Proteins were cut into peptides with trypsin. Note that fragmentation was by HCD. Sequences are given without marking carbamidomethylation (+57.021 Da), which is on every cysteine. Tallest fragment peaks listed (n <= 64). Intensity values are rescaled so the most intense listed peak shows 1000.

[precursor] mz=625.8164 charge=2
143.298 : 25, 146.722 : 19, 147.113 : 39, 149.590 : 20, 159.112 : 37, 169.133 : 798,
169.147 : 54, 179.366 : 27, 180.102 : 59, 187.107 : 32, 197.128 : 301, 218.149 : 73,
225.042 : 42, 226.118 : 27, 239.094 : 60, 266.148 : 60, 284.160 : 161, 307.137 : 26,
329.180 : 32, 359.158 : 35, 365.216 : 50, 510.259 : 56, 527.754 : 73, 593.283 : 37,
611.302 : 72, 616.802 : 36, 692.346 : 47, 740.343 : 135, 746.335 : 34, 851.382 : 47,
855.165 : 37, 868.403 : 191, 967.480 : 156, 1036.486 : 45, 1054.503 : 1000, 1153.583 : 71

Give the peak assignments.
{"147.113": "y1", "159.112": "int. VS-CO", "169.133": "a2", "187.107": "int. VS", "197.128": "b2", "218.149": "y2", "266.148": "b3-H2O", "284.160": "b3", "329.180": "y3-H2O", "359.158": "int. QET", "365.216": "b4-H2O", "510.259": "y4", "527.754": "y9^2+", "611.302": "y5", "740.343": "y6", "851.382": "y7-NH3", "868.403": "y7", "1036.486": "y9-H2O", "1054.503": "y9"}

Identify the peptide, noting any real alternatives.
PVSVQETYEAK
Certainty: 99%
Competing matches: none close

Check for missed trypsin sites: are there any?
There are none.